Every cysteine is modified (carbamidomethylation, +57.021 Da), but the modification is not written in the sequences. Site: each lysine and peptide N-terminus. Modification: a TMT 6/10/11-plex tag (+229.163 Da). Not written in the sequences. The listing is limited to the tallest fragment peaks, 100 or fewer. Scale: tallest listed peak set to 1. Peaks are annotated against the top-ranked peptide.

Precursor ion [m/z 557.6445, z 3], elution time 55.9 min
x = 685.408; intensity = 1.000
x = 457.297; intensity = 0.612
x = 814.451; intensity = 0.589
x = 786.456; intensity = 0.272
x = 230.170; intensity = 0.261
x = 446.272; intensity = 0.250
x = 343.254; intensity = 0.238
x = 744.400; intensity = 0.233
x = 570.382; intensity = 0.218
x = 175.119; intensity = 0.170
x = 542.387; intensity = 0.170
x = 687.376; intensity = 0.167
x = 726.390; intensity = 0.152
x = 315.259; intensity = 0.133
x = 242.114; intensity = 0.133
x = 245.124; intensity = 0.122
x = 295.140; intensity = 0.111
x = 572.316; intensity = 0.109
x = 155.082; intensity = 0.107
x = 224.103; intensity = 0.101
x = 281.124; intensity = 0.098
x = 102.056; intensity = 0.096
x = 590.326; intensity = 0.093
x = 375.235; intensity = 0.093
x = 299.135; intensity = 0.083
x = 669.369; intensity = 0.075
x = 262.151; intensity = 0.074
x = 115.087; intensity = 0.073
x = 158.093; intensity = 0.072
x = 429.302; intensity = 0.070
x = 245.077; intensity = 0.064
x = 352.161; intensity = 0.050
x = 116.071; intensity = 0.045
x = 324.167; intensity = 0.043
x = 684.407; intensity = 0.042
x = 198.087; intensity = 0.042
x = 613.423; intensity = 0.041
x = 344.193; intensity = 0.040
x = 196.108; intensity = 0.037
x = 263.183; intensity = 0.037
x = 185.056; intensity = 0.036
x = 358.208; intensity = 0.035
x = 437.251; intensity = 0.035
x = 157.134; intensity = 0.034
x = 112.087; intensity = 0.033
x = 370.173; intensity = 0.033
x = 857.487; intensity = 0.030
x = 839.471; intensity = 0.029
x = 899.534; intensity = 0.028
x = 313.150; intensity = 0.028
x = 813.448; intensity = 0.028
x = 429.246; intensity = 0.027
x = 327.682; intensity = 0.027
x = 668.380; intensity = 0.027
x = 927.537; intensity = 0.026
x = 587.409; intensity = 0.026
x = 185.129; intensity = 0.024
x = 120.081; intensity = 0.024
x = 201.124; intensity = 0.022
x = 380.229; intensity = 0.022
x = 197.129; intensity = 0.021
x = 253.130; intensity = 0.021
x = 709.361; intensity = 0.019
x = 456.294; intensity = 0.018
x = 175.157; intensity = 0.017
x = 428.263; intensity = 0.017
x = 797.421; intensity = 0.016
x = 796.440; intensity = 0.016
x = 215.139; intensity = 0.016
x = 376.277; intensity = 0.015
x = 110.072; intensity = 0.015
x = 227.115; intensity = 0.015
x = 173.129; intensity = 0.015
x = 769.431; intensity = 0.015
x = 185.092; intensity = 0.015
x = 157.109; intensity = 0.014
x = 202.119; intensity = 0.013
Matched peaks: no assignments
Putative IDs: not identified

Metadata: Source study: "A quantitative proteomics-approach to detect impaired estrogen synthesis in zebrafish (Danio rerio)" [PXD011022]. This one is from Danio rerio. Recorded for this sample: material: testis; time: 21 days exposure. The sample was digested using trypsin. MS/MS acquired on Q Exactive.